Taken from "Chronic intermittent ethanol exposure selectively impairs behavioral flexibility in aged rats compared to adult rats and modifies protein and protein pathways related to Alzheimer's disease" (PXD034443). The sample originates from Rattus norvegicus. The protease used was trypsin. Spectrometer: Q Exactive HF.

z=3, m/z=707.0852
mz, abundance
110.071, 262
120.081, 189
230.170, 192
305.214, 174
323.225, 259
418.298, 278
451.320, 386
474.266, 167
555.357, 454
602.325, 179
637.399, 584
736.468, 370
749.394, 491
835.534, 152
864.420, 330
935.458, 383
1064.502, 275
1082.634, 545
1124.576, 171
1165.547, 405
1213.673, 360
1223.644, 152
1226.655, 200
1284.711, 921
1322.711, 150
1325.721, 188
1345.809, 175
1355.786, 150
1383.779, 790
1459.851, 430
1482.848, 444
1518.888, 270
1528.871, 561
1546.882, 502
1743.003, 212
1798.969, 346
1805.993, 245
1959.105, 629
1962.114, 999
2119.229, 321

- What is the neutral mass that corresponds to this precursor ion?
  Mass (neutral) 2118.234 Da, computed as (m/z − 1.00728) × 3.

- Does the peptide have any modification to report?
  Yes. To be listed: a TMTpro tag on the N-terminus, a TMTpro tag on K2 and a TMTpro tag on K10.

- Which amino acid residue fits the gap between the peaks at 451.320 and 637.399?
  For a gap of 186.079, the match is tryptophan (W), with residue mass 186.079.

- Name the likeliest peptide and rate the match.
  [+304.2071]-TK[+304.2071]EDMAVVWK[+304.2071]
How sure: confident

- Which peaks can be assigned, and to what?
  y1 = 451.320 | y2 = 637.399 | y3 = 736.468 | y4 = 835.534 | b4 = 1082.634 | b5 = 1213.673 | b6 = 1284.711 | b7 = 1383.779 | b8 = 1482.848 | a7 = 1355.786 | precursor = 2119.229 | tag ion = 305.214

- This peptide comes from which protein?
  KN motif and ankyrin repeat domains 4 (Kank4, D4A6X3), residues 891 to 900.

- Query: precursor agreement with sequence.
  Error in ppm: +0.4 (calculated m/z 707.0849).